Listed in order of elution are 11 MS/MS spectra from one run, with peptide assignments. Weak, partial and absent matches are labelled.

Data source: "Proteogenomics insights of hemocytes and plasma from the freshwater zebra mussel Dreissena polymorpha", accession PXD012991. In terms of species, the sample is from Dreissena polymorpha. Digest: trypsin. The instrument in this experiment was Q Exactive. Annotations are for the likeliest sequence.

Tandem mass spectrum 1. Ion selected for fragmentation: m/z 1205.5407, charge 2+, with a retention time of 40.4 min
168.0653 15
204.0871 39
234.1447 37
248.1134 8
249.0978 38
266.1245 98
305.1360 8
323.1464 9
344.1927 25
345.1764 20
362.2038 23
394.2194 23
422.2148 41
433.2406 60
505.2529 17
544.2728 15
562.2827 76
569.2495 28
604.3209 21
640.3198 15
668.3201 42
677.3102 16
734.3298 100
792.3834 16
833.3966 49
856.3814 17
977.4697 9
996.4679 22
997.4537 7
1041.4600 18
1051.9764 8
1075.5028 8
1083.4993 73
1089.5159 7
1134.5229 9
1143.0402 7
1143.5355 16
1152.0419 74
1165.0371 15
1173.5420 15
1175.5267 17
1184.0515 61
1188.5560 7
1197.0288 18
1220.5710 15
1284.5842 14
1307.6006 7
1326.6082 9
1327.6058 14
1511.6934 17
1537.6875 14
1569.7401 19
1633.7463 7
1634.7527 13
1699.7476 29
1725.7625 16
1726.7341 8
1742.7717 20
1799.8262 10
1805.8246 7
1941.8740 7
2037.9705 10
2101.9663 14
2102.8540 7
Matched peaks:
y2 +SK	234.14
y3 +Q	362.20
y4 +A	433.24
y5 +E	562.28
y6 +D	677.31
y7 +G	734.33
y8 +V	833.40
y9 +Y	996.47
y10 +S	1083.50
y16	1742.77
b2 +HQ	266.12
b3 +G	323.15
b4 +V	422.21
b5 +M[Oxidation]	569.25
b6 +V	668.32
b8 +GM	856.38
b10 +GQ	1041.46
y3-H2O	344.19
y3-NH3	345.18
y5-H2O	544.27
y14-NH3	1537.69
b2-H2O	248.11
b2-NH3	249.10
b3-H2O	305.14
b5-CH4SO	505.25
b6-CH4SO	604.32
b8-CH4SO	792.38
a4	394.22
a6	640.32
p-CH4SO(2+)	1173.54
p-NH3(2+)	1197.03
Interpretation: HQGVM[Oxidation]VGMGQK[Carbamyl]DSYVGDEAQSK (0.90)
Intensity explained: 65%
Observed mass: 2409.067 Da

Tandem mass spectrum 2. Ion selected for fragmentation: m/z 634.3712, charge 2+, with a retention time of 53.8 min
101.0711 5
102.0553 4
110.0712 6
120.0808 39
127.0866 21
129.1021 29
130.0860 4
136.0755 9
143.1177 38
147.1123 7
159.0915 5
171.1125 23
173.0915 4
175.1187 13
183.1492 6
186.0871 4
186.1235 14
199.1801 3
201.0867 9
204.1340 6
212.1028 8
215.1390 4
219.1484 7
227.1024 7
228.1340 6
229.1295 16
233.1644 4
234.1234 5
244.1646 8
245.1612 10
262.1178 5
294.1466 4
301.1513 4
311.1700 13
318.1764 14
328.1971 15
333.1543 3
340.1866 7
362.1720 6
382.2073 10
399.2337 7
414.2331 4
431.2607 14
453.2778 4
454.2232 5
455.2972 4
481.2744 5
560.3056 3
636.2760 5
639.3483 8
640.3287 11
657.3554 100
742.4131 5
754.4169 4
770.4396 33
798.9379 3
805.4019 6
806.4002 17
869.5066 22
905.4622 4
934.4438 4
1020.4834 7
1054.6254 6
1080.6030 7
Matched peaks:
y1 +K	147.11
y2 +G	204.13
y3 +N	318.18
y4 +L	431.26
y5 +E	560.31
y6 +P	657.36
y7 +I	770.44
y8 +V	869.51
b2 +AV	171.11
b3 +G	228.13
b4 +K[Carbamyl]	399.23
y1-H2O	129.10
y1-NH3	130.09
y2-H2O	186.12
y3-NH3	301.15
y4-NH3	414.23
y6-H2O	639.35
y6-NH3	640.33
y10-NH3	1080.60
b4-NH3	382.21
b5-NH3	481.27
a2	143.12
internal PE	227.10
internal GK[Carbamyl]	229.13
internal VGK[Carbamyl]	328.20
internal IPE	340.19
imm E	102.06
Interpretation: AVGK[Carbamyl]VIPELNGK (0.90)
Intensity explained: 61%
From protein: Glyceraldehyde-3-phosphate dehydrogenase (DPMN_123012, A0A9D4GTI0)
Observed mass: 1266.728 Da

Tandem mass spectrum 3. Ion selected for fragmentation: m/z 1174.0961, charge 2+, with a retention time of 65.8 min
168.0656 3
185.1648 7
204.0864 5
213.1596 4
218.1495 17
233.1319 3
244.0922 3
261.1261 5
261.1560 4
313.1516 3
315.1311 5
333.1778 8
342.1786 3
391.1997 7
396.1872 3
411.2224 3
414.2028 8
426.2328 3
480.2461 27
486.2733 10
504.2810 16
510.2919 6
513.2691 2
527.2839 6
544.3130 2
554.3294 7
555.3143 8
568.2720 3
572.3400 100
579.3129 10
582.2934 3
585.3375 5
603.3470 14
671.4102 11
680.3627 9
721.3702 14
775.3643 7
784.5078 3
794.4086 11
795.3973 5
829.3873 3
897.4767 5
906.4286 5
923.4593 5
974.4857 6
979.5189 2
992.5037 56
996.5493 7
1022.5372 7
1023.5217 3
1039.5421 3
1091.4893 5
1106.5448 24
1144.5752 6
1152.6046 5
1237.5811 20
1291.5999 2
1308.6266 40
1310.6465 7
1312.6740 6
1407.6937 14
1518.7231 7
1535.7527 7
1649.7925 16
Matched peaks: -
Interpretation: unassigned
Observed mass: 2346.178 Da

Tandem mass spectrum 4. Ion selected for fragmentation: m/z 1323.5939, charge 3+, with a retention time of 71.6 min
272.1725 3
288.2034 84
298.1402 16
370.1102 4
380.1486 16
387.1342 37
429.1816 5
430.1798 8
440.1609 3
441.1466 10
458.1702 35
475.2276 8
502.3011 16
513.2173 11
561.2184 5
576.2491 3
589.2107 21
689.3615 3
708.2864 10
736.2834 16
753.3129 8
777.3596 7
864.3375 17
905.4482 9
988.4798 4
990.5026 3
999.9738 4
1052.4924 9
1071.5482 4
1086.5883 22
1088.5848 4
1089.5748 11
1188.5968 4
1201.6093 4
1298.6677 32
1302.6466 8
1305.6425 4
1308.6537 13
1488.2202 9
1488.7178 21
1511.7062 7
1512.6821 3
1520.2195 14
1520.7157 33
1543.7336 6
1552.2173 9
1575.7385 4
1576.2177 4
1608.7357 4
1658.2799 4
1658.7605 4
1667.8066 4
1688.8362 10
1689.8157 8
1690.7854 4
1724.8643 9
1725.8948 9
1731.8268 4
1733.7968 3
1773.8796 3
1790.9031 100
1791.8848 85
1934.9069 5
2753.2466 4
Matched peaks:
y2 +IR	288.20
y4 +VD	502.30
y6 +C[Carbamidomethyl]D	777.36
y7 +K	905.45
y8 +M[Oxidation]	1052.49
y14	1731.83
b3 +C[Carbamidomethyl]PE	387.13
y11-CH4SO	1302.65
y12-H2O	1511.71
y12-NH3	1512.68
y14-CH4SO	1667.81
Interpretation: C[Carbamidomethyl]PESMFQPSFLGMESAGIHETTYNSIM[Oxidation]KC[Carbamidomethyl]DVDIR at M+2 (0.55)
Observed mass: 3967.760 Da (M+2 peak)

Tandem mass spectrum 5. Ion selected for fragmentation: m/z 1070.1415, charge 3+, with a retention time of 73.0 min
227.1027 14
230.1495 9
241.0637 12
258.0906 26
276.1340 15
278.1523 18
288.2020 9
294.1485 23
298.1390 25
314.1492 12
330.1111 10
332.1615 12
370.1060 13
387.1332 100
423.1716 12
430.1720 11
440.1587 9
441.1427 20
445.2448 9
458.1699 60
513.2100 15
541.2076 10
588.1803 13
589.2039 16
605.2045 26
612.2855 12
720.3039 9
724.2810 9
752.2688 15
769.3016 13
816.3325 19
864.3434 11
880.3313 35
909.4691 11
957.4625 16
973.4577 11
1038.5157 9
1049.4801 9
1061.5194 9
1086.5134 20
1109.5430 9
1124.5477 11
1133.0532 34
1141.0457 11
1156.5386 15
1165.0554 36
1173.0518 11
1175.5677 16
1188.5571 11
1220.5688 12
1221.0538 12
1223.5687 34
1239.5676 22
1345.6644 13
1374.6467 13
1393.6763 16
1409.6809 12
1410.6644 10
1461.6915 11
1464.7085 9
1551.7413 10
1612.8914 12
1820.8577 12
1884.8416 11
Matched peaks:
y2 +MK	278.15
y8	957.46
y9 +E	1086.51
y10 +H	1223.57
y10(2+)	612.29
y12 +GI	1393.68
y13 +A	1464.71
y14 +S	1551.74
y17 +GM[Oxidation]E	1884.84
y21(2+)	1165.06
b2 +C[Carbamidomethyl]P	258.09
b3 +E	387.13
b5 +SM	605.20
b6 +F	752.27
b7 +Q	880.33
y21-NH3(2+)	1156.54
y22-NH3(2+)	1220.57
a6	724.28
internal PSF-H2O	314.15
internal PSF	332.16
internal PSFL	445.24
internal PESMFQ	720.30
Interpretation: C[Carbamidomethyl]PESMFQPSFLGM[Oxidation]ESAGIHETTYNSIMK (0.90)
Intensity explained: 43%
From protein: Actin (DPMN_146333, A0A9D4F5N1)
Observed mass: 3207.403 Da

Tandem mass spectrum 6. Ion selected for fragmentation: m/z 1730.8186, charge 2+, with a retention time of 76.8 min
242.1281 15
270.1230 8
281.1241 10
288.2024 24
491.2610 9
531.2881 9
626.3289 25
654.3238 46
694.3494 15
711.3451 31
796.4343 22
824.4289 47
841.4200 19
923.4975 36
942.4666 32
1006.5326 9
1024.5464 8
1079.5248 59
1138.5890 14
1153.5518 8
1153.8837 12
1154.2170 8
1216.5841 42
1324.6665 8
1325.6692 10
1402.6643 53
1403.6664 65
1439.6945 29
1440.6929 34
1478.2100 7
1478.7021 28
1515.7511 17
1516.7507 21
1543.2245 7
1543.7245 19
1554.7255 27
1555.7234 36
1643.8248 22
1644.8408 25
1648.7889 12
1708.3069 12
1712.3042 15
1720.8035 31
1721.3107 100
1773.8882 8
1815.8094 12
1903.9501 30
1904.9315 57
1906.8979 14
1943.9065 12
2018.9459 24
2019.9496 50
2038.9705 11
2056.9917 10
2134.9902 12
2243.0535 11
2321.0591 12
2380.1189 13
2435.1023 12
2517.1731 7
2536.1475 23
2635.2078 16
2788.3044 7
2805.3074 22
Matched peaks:
y2 +LR	288.20
y4 +NE	531.29
y5 +Y	694.35
y6 +F	841.42
y7 +T	942.47
y8 +H	1079.52
y9 +H	1216.58
y10 +W	1402.66
y11 +I	1515.75
y12 +K	1643.82
y15 +DME	2018.95
y24(2+)	1543.72
y26(2+) +PI	1648.79
p-H2O(2+)	1721.31
y10 13C	1403.67
y11 13C	1516.75
y12 13C	1644.84
y15 13C	2019.95
Interpretation: YPIEHGIVTNW[Oxidation]DDMEKIWHHTFYNELR at M+1 (0.70); else YPIEH[Oxidation]GIVTNWDDMEKIWHHTFYNELR at M+1 (0.15); else YPIEHGIVTNWDDM[Oxidation]EKIWHHTFYNELR at M+1 (0.10)
Observed mass: 3459.623 Da (M+1 peak)

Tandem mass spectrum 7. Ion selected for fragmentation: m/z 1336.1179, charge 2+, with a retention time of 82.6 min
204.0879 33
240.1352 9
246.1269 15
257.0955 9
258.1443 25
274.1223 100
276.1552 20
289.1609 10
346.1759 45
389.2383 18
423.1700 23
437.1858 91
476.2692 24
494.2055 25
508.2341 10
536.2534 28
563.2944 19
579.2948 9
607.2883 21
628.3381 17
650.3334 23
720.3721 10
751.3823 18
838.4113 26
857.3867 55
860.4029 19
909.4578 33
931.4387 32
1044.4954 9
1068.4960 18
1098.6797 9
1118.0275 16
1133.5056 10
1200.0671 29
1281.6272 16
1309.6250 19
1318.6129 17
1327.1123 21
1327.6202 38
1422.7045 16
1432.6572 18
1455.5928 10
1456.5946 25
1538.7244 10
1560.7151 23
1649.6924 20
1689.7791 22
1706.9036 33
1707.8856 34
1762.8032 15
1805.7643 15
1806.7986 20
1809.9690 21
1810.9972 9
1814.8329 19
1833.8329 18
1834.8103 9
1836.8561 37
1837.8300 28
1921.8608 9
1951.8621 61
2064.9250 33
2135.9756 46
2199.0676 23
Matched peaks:
y2 +EK	276.16
y3 +L	389.24
y4 +S	476.27
y5 +S	563.29
y6 +S	650.33
y7 +T	751.38
y8 +S	838.41
y9 +A	909.46
y12 +MQI	1281.63
y13 +E[Cation:Na]	1432.66
y14 +Q	1560.72
y15 +E	1689.78
y16 +F	1836.86
y17 +D	1951.86
y18 +L	2064.93
y19 +A	2135.98
y19(2+)	1068.50
y20(2+) +V	1118.03
b2 +LC[Carbamidomethyl]	274.12
b3 +Y	437.19
b4 +V	536.25
b5 +A	607.29
b6 +L	720.37
b13	1649.69
b14 +I	1762.80
b15 +A	1833.83
y2-H2O	258.14
a2	246.13
a5	579.29
p-H2O(2+)	1327.11
p-NH3(2+)	1327.62
internal C[Carbamidomethyl]YV	423.17
internal C[Carbamidomethyl]YVA	494.21
Interpretation: LC[Carbamidomethyl]YVALDFEQEMQIASTSSSLEK plus a sodium ion in place of a proton (+21.982 Da), site not determined (0.90)
From protein: Actin (DPMN_090958, A0A9D4QYS5)
Observed mass: 2670.221 Da

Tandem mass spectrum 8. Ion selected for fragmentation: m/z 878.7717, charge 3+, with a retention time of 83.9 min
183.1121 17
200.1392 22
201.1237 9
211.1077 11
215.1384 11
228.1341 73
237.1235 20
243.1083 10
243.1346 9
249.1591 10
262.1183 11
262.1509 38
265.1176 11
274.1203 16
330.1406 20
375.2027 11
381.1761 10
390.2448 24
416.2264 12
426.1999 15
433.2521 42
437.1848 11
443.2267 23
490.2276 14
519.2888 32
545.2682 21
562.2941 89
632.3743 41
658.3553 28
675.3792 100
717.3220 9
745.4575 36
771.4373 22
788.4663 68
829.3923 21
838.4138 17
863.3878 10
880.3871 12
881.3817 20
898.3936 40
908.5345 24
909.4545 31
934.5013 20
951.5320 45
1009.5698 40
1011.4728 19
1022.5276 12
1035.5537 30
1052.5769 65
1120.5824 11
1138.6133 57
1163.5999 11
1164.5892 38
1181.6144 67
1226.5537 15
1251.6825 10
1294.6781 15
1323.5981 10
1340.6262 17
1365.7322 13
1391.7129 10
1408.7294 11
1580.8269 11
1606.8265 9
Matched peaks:
y2 +SR	262.15
y3 +K[Carbamyl]	433.25
y4 +E	562.29
y5 +L	675.38
y6 +L	788.47
y7 +Y	951.53
y8 +T	1052.58
y9 +E	1181.61
y10 +I	1294.68
y11 +N	1408.73
y18(2+)	1022.53
b2 +IN	228.13
b3 +F	375.20
b4 +D	490.23
b8	898.39
b9 +I	1011.47
b12 +SGA	1226.55
b13 +N	1340.63
y3-NH3	416.23
y4-NH3	545.27
y5-NH3	658.36
y6-NH3	771.44
y7-NH3	934.50
y8-NH3	1035.55
y9-H2O	1163.60
y9-NH3	1164.59
y11-NH3	1391.71
y14-NH3	1606.83
b2-NH3	211.11
b7-H2O	717.32
b8-H2O	880.39
b8-NH3	881.38
b13-NH3	1323.60
a2	200.14
internal IS-H2O	183.11
internal IS	201.12
internal IE-CO	215.14
internal TY-CO	237.12
internal GAN	243.11
internal IE	243.13
internal NF	262.12
internal TY	265.12
internal SGAN	330.14
Interpretation: INFDTSGYISGANIETYLLEK[Carbamyl]SR (0.90)
Intensity explained: 71%
From protein: Myosin motor domain-containing protein (DPMN_026642, A0A9D4RDQ0)
Observed mass: 2633.293 Da

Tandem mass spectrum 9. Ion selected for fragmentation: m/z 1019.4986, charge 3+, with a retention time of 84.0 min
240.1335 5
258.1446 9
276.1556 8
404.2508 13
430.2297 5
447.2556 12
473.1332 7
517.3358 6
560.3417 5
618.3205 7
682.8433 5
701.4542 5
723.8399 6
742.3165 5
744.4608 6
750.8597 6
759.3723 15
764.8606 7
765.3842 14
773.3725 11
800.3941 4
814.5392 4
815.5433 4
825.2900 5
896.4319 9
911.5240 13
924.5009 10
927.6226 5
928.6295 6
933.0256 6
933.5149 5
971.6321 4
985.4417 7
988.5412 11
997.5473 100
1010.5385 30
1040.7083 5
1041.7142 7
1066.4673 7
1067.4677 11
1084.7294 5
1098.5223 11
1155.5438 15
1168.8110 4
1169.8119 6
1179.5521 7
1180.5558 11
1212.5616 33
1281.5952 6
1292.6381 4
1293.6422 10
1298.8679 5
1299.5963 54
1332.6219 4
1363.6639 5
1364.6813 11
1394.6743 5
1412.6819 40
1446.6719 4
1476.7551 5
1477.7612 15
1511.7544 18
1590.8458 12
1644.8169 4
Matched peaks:
y6	618.32
y7 +F	765.38
y8 +M	896.43
y11 +GTT	1155.54
y12 +G	1212.56
y13 +S	1299.60
y14 +L	1412.68
y15 +V	1511.75
b4	473.13
b6 +IR	742.32
b8 +KD	985.44
b9 +L	1098.52
b11 +YA	1332.62
b12 +N	1446.67
b12(2+)	723.84
b13(2+) +V	773.37
b14 +V	1644.82
y13-H2O	1281.60
y14-H2O	1394.67
b13-NH3(2+)	764.86
internal LSG-H2O	240.13
internal LSG	258.14
Interpretation: C[Pyro-carbamidomethyl]DVDIRKDLYANVVLSGGTTMFSGIADR (0.70)
Observed mass: 3055.474 Da

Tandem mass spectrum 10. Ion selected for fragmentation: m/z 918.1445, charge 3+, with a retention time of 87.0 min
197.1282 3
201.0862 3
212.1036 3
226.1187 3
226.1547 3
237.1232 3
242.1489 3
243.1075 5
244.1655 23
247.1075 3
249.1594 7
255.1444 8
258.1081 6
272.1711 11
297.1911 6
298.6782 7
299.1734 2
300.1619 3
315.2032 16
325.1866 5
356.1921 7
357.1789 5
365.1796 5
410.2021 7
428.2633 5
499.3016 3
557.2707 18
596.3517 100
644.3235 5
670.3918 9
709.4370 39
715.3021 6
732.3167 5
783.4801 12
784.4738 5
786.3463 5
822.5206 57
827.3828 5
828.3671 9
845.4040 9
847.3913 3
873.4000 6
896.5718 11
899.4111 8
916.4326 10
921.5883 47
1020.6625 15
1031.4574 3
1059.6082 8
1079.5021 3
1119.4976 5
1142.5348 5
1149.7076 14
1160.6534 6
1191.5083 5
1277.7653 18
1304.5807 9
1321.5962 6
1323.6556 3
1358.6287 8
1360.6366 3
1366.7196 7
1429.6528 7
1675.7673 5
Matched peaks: -
Interpretation: unassigned
Observed mass: 2751.412 Da

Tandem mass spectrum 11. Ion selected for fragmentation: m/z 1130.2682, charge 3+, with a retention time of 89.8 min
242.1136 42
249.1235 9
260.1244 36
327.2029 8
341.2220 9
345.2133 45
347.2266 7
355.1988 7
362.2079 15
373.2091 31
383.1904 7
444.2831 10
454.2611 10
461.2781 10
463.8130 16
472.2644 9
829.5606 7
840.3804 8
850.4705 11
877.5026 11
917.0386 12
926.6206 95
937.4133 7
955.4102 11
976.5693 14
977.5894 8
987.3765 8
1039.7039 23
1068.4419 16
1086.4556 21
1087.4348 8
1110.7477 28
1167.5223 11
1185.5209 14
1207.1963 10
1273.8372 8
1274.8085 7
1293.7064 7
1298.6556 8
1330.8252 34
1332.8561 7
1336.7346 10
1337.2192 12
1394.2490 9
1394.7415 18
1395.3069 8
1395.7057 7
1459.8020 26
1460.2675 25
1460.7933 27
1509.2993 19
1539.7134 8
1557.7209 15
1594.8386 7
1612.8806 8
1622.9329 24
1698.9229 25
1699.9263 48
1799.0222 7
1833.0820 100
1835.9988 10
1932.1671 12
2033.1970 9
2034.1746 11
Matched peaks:
y3 +SLK	347.23
y7(2+)	345.21
y9 +TS	877.50
y10 +V	976.57
b3 +NIL	341.22
Interpretation: NILIATGSEVTPFPGIDIDEETVVTSTGALSLK at M+1 (0.45)
Observed mass: 3387.783 Da (M+1 peak)